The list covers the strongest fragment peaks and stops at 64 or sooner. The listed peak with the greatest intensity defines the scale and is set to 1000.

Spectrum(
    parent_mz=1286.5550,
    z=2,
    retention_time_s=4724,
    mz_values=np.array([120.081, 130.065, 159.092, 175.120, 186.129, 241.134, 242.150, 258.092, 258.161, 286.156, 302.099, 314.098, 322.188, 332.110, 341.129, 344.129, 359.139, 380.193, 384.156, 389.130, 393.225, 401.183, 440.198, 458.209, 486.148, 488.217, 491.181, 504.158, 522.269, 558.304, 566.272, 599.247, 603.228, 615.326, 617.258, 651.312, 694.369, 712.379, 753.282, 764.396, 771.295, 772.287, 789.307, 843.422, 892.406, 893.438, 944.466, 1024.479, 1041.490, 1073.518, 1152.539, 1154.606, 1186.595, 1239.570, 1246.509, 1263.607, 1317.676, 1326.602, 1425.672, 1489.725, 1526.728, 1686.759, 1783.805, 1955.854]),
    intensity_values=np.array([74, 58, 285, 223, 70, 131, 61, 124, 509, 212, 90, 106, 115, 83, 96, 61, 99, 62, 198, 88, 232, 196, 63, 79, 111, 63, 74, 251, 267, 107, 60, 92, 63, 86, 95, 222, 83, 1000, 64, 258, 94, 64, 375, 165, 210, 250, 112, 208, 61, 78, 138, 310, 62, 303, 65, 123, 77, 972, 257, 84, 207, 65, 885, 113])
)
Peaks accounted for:
175.120  y1 +R
322.188  y2 +F
393.225  y3 +A
522.269  y4 +E
651.312  y5 +E
764.396  y6 +L
893.438  y7 +E
1024.479  y8 +M
1152.539  y9 +Q
1239.570  y10 +S
1326.602  y11 +S
1425.672  y12 +V
1526.728  y13 +T
1686.759  y14 +C[Carbamidomethyl]
1783.805  y15 +P
892.406  y15 2+
1955.854  y17 +GD
286.156  b2 +WV
401.183  b3 +D
488.217  b4 +S
617.258  b5 +E
789.307  b7 +GD
1246.509  b11
599.247  b5-H2O
771.295  b7-H2O
258.161  a2
258.092  internal PC[Carbamidomethyl]
302.099  internal EGD
314.098  internal DSE-H2O
332.110  internal DSE
341.129  internal PC[Carbamidomethyl]T-H2O
359.139  internal PC[Carbamidomethyl]T
389.130  internal DSEG
458.209  internal PC[Carbamidomethyl]TV
120.081  imm F
159.092  imm W
First choice: WVDSEGDPC[Carbamidomethyl]TVSSQMELEEAFR 0.99
Elemental formula: C108H162N28O41S2
Monoisotopic mass: 2571.0894 Da
Precursor error: +2.4 ppm
Explained intensity: 67%
Protein: Protein kinase C zeta type (PRKCZ, Q05513)
Protein positions: 60-81
Precursor neutral mass: 2571.095 Da

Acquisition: This sample is of Homo sapiens origin. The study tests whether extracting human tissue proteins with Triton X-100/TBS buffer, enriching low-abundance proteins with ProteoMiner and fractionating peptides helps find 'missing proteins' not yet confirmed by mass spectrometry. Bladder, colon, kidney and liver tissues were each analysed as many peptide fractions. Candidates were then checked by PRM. Sample details: material: kidney tissue; method: LC-MS/MS, Q Exactive HF. The peptides result from digestion with trypsin. Method used for fragmentation: HCD.